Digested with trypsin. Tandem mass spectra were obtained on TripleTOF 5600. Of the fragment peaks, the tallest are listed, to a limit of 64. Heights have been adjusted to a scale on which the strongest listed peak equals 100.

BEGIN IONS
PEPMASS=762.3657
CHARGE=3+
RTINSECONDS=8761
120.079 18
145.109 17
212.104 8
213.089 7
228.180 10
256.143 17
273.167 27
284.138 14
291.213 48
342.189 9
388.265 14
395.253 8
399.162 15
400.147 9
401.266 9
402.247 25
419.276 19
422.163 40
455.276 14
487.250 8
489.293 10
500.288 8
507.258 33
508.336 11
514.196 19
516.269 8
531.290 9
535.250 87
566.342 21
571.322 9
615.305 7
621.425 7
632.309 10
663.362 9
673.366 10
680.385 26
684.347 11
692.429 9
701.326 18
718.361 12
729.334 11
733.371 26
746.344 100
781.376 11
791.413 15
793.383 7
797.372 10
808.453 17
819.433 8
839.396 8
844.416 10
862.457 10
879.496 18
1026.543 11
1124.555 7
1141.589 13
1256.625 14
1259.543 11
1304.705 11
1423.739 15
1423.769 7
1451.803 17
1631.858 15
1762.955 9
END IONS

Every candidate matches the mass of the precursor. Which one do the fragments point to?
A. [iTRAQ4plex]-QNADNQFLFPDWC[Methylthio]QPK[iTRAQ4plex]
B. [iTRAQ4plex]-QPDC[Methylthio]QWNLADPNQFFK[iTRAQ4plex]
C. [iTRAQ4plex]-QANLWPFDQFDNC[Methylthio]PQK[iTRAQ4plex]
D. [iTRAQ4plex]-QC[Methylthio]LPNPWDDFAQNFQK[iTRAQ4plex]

D, which is [iTRAQ4plex]-QC[Methylthio]LPNPWDDFAQNFQK[iTRAQ4plex].

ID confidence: 99%
Peak annotations: immonium F = 120.079, cleaved tag = 145.109, int PN = 212.104, int PW-CO = 256.143, b1+ = 273.167, int PW = 284.138, y1+ = 291.213, y2-H2O+ = 401.266, y2-NH3+ = 402.247, y2+ = 419.276, b2+ = 422.163, a3+ = 507.258, int PWDD = 514.196, b3+ = 535.250, y3+ = 566.342, b4+ = 632.309, y4-NH3+ = 663.362, y4+ = 680.385, b5+ = 746.344, y5-NH3+ = 791.413, y5+ = 808.453, y6-NH3+ = 862.457, y6+ = 879.496, y7+ = 1026.543, y8-NH3+ = 1124.555, y8+ = 1141.589, y9+ = 1256.625, b9+ = 1259.543